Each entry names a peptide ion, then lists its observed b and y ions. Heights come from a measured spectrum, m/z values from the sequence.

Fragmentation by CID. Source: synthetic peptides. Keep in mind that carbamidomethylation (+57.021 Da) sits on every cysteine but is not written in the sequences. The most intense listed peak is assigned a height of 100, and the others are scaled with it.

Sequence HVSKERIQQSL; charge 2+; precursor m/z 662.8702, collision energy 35
219.134 4 y2
237.135 52 b2
324.167 2 b3
347.193 4 y3
452.262 10 b4
489.778 19 b8++
501.291 58 y8++
544.807 4 y9++
553.807 42 b9++
581.304 4 b5
588.335 21 y5
594.341 48 y10++
597.323 56 b10++
744.436 8 y6
850.489 21 b7
873.479 15 y7
978.548 6 b8
1001.574 10 y8
1088.606 100 y9
1187.674 6 y10

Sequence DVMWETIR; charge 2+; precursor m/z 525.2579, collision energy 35
175.119 4 y1
215.103 34 b2
288.203 7 y2
346.143 28 b3
389.251 15 y3
418.210 100 y6++
467.744 2 y7++
518.293 36 y4
532.222 4 b4
661.265 11 b5
704.373 78 y5
762.313 6 b6
835.413 92 y6
875.397 5 b7

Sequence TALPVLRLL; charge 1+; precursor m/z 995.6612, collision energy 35
383.229 2 b4
401.287 3 y3
482.297 10 b5
514.371 4 y4
595.381 12 b6
710.492 23 y6
751.482 100 b7
823.576 7 y7
864.567 44 b8
894.614 8 y8